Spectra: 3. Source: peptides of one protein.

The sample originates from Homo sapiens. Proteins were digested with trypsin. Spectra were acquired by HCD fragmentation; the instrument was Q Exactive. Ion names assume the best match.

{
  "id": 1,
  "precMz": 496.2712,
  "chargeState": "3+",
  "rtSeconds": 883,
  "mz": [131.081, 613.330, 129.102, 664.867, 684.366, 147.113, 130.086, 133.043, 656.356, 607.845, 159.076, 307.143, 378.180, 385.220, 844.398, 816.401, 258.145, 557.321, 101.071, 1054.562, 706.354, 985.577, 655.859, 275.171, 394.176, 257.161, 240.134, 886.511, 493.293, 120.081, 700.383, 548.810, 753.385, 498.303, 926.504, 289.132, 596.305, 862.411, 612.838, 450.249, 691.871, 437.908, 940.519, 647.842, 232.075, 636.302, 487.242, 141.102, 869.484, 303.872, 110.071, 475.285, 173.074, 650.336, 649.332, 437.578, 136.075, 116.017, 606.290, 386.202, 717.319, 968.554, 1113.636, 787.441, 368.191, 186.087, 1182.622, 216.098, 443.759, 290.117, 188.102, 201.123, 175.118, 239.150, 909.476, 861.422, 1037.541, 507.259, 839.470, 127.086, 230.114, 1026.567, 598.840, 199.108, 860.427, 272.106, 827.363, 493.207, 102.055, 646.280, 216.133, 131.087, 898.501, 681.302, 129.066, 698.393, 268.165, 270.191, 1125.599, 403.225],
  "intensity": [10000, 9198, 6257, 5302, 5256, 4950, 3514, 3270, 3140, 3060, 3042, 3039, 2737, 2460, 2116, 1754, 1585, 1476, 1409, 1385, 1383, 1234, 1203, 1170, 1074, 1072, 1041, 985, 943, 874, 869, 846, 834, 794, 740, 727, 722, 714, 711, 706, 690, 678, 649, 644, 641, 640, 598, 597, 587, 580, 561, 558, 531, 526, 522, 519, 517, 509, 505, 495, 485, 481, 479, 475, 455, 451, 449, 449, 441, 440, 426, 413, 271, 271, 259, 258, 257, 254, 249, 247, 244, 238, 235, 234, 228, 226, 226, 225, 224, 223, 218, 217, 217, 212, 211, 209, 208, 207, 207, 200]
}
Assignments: a2 = 131.08, y5-H2O = 613.33, y1-H2O = 129.10, y11++ = 664.87, y1 = 147.11, y1-NH3 = 130.09, y11-NH3++ = 656.36, y10++ = 607.85, b2 = 159.08, y6-H2O++ = 385.22, y2-NH3 = 258.15, y9++ = 557.32, immonium Q = 101.07, y8 = 985.58, y11-H2O++ = 655.86, y2 = 275.17, y2-H2O = 257.16, y7 = 886.51, y8++ = 493.29, y12++ = 700.38, y9-NH3++ = 548.81, y12-NH3++ = 691.87, y7-NH3 = 869.48, y3-NH3 = 386.20, y8-NH3 = 968.55, y9 = 1113.64, y6 = 787.44, int. AN = 186.09, int. NT = 216.10, y7++ = 443.76, int. NT-CO = 188.10, int. TQ = 230.11, y10-H2O++ = 598.84, immonium E = 102.06, y3 = 403.23
Putative IDs:
  SANTQVVREVQQK: secure, 99%

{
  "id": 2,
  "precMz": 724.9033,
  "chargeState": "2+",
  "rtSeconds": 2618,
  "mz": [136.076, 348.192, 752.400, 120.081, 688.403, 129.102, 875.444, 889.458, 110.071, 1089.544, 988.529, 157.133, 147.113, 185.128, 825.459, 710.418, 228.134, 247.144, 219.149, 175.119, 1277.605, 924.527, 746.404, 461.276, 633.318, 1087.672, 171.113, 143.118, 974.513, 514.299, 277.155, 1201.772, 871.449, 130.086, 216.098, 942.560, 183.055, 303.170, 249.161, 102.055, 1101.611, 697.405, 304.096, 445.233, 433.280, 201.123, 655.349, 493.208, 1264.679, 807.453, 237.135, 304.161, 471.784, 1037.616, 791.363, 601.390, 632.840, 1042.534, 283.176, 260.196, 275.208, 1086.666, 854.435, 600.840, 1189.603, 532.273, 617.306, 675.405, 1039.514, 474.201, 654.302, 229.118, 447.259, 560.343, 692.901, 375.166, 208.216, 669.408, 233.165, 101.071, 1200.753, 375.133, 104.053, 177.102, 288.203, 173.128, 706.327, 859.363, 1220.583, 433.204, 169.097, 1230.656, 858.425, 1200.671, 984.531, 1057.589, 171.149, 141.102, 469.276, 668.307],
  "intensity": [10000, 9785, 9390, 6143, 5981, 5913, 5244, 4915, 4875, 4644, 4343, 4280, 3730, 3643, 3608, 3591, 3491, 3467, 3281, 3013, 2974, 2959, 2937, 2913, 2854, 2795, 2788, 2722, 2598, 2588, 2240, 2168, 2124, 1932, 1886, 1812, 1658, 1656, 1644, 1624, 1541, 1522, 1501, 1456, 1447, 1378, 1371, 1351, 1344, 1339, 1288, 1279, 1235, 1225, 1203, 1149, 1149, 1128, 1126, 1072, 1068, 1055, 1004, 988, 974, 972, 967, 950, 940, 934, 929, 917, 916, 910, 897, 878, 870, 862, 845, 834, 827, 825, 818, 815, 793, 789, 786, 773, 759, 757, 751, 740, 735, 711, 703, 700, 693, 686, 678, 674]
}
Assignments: immonium Y = 136.08, b3 = 348.19, y6 = 752.40, immonium F = 120.08, y6-CH4SO = 688.40, y1-H2O = 129.10, y7 = 889.46, immonium H = 110.07, y8 = 988.53, a2 = 157.13, y1 = 147.11, b2 = 185.13, y7-CH4SO = 825.46, y8-CH4SO = 924.53, b4 = 461.28, y7-H2O = 871.45, y1-NH3 = 130.09, y9 = 1101.61, b6 = 697.41, y7++ = 445.23, a4 = 433.28, y5 = 655.35, int. PTM[Oxidation]F = 493.21, y10 = 1264.68, y9-CH4SO = 1037.62, y10++ = 632.84, b9 = 1042.53, y2 = 260.20, y10-CH4SO++ = 600.84, b10 = 1189.60, b5 = 560.34, precursor-CH4SO++ = 692.90, a6 = 669.41, immonium M = 104.05, y10-CH4SO = 1200.67
Putative IDs:
  ALYIVHPTM[Oxidation]FIK: secure, 99%
Further peaks fit a co-eluting peptide: VAGMDVELTVEER, 2+, precursor 724.36. Ions: b2 = 171.11, y1 = 175.12, b3 = 228.13, y2 = 304.16, y3 = 433.20, b5 = 474.20, y4 = 532.27, y5 = 633.32, y6 = 746.40, y7 = 875.44, y8 = 974.51, y9 = 1089.54, y10 = 1220.58, y11 = 1277.61

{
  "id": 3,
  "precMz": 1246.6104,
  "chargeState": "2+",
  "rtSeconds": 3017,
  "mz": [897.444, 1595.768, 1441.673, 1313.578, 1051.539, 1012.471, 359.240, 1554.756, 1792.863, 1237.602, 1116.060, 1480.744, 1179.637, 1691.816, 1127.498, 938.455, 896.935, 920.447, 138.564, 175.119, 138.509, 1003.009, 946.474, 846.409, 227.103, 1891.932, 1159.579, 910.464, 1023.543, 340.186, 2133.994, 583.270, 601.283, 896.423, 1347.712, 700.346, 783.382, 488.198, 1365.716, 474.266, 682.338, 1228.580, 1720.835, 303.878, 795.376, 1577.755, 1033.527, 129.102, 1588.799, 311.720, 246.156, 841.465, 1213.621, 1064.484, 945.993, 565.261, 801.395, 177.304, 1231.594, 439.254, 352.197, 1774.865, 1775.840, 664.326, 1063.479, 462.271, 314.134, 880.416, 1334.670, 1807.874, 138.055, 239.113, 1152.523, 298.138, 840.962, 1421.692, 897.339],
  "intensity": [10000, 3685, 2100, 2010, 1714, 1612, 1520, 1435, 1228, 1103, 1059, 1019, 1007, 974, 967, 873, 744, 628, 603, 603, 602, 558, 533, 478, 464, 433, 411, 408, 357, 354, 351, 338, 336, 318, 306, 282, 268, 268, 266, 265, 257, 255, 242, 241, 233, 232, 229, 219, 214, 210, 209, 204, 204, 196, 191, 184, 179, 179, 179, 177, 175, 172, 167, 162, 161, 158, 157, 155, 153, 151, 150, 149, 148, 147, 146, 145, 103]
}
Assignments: y7 = 897.44, b14 = 1595.77, y11 = 1441.67, y10 = 1313.58, b10 = 1051.54, y8 = 1012.47, y3 = 359.24, y12 = 1554.76, y14 = 1792.86, precursor-H2O++ = 1237.60, y18++ = 1116.06, b13 = 1480.74, b11 = 1179.64, y13 = 1691.82, y9 = 1127.50, b9 = 938.46, y14++ = 896.94, b9-H2O = 920.45, y1 = 175.12, y16++ = 1003.01, y15++ = 946.47, y13++ = 846.41, int. PE = 227.10, y15 = 1891.93, y19++ = 1159.58, a9 = 910.46, a10 = 1023.54, int. PEL = 340.19, b6-H2O = 583.27, b6 = 601.28, b12-H2O = 1347.71, b7 = 700.35, b8-H2O = 783.38, b5 = 488.20, b12 = 1365.72, y4 = 474.27, b7-H2O = 682.34, b14-H2O = 1577.76, b10-H2O = 1033.53, y2 = 246.16, b8 = 801.40, int. PELV = 439.25, int. THL = 352.20, y14-H2O = 1774.87, y14-NH3 = 1775.84, int. SPE = 314.13, y7-NH3 = 880.42, int. TH = 239.11
Putative IDs:
  SSSPELVTHLKWDDPYYDIAR: secure, 99%

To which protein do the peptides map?
Rho GTPase-activating protein 1 (ARHGAP1, Q07960).

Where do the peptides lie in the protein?
SSSPELVTHLKWDDPYYDIAR (49-69), ALYIVHPTMFIK (157-168), SANTQVVREVQQK (284-296).

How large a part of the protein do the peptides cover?
Coverage: 46 of 439 residues, 10%.